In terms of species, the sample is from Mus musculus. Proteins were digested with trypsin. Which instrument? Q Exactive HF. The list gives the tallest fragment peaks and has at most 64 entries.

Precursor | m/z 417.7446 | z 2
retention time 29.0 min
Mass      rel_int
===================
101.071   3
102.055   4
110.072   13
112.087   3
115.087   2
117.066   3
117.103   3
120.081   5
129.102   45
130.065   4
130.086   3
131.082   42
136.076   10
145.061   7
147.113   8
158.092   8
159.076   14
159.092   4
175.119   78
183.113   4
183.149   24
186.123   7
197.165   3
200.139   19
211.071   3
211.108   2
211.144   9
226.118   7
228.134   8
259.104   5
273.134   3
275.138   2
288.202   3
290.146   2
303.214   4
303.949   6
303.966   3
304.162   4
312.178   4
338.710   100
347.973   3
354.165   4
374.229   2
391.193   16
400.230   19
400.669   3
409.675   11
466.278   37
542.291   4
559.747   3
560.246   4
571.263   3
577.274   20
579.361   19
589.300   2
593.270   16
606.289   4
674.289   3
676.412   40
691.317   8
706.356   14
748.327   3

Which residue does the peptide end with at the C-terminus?
R, arginine.

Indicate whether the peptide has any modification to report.
No reportable modification.

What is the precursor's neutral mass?
In daltons, 833.475, from (m/z − 1.00728) × 2.

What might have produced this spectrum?
SAPIYKR
Est. probability: 0.99

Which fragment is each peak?
112.087 imm(R-NH3) | 131.082 a2 | 136.076 imm(Y) | 158.092 y1-NH3 | 159.076 b2 | 175.119 y1 | 183.149 internal-PI-CO | 211.144 internal-PI | 228.134 a3 | 303.214 y2 | 338.710 y5++ | 374.229 y6++ | 466.278 y3 | 579.361 y4 | 676.412 y5
Likely co-fragmented peptide: SGNWSER [z=2] - 145.061 b2 | 259.104 b3 | 304.162 y2 | 391.193 y3 | 577.274 y4 | 691.317 y5